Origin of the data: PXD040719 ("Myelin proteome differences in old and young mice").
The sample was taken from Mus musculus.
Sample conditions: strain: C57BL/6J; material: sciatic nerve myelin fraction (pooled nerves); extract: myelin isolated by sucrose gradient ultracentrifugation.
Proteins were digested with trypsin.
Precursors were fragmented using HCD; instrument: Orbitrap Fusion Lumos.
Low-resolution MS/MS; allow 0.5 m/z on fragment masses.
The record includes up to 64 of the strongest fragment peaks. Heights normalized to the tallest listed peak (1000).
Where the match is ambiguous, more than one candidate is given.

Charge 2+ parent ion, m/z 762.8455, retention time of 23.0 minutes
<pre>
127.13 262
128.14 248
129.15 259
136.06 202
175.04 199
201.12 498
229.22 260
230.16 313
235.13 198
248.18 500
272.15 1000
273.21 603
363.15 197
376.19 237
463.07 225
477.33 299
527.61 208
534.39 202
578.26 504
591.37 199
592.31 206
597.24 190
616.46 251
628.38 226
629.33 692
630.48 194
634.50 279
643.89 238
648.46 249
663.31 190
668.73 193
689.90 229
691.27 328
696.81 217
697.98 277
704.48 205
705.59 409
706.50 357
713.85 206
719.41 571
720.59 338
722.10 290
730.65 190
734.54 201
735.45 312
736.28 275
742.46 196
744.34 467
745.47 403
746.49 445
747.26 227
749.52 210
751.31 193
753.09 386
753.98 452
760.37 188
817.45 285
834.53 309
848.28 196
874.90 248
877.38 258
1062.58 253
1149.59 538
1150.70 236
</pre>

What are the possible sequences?
DIM(ox)SDLQQTNSEK
Certainty: very high, 99%

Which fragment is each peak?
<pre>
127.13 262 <?>
128.14 248 <?>
129.15 259 <y1-18>
136.06 202 <?>
175.04 199 <?>
201.12 498 <a2>
229.22 260 <b2>
230.16 313 <?>
235.13 198 <?>
248.18 500 <?>
272.15 1000 <?>
273.21 603 <?>
363.15 197 <y3>
376.19 237 <b3>
463.07 225 <b4>
477.33 299 <y4>
527.61 208 <?>
534.39 202 <?>
578.26 504 <b5 or y5>
591.37 199 <?>
592.31 206 <?>
597.24 190 <?>
616.46 251 <?>
628.38 226 <?>
629.33 692 <?>
630.48 194 <?>
634.50 279 <?>
643.89 238 <?>
648.46 249 <?>
663.31 190 <?>
668.73 193 <?>
689.90 229 <?>
691.27 328 <b6>
696.81 217 <?>
697.98 277 <?>
704.48 205 <?>
705.59 409 <y12^2+>
706.50 357 <?>
713.85 206 <?>
719.41 571 <?>
720.59 338 <?>
722.10 290 <?>
730.65 190 <?>
734.54 201 <?>
735.45 312 <?>
736.28 275 <?>
742.46 196 <?>
744.34 467 <?>
745.47 403 <?>
746.49 445 <?>
747.26 227 <?>
749.52 210 <?>
751.31 193 <?>
753.09 386 <?>
753.98 452 <p-18^2+>
760.37 188 <?>
817.45 285 <y7-17>
834.53 309 <y7>
848.28 196 <?>
874.90 248 <?>
877.38 258 <?>
1062.58 253 <y9>
1149.59 538 <y10>
1150.70 236 <y10 iso1>
</pre>

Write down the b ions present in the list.
b2, b3, b4 and b6.